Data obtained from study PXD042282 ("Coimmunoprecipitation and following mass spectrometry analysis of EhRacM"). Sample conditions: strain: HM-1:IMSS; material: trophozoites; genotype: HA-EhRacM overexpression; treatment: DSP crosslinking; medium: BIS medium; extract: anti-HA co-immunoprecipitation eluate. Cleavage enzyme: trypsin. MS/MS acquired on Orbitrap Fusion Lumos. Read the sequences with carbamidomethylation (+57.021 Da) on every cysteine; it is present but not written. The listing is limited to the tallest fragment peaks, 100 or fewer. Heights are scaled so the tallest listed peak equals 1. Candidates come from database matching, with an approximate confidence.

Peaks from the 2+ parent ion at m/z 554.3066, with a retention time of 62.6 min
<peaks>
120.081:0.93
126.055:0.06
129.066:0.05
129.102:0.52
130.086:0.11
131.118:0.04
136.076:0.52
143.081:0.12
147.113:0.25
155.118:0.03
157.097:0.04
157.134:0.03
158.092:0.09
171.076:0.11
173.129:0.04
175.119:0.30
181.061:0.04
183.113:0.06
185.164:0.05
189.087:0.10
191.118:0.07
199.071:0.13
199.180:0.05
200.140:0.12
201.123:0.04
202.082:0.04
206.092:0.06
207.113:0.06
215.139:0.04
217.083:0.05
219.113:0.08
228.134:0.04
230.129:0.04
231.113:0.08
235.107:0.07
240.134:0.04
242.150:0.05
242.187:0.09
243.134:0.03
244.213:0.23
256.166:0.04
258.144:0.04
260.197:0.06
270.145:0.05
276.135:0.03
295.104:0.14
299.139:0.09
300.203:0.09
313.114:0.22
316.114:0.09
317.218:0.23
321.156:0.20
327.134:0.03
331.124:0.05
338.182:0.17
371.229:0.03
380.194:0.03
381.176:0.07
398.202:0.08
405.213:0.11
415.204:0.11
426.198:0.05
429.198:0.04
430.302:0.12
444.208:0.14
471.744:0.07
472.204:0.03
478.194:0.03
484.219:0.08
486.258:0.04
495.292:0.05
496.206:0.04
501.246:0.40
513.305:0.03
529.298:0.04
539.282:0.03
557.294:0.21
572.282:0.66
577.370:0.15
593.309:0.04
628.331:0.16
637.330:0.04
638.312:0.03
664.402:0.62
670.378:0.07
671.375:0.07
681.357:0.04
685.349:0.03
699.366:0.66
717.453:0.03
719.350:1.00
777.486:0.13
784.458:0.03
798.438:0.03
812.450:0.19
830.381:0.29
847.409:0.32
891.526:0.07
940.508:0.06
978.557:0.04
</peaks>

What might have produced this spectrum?
1) ESNISFIGIK, 99%

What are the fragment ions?
imm(F)	120.081
y6	664.402
y1-H2O	129.102
y1	147.113
y3	317.218
b3-H2O	313.114
y5	577.370
b4	444.208
b2-H2O	199.071
y7	777.486
y4	430.302
int. SFIG	405.213
y1-NH3	130.086
a2	189.087
y2-H2O	242.187
y8	891.526
y2	260.197
b4-H2O	426.198
b3	331.124
b2	217.083
y9	978.557
Likely co-fragmented peptide: AALKEDALQFAYYR, 3+, precursor 553.62. Ions: b2 143.081, y1 175.119, b3 256.166, y2 338.182, y3 501.246, b5 513.305, y4 572.282, b6 628.331, b7 699.366, y5 719.350, b8 812.450, y6 847.409, b9 940.508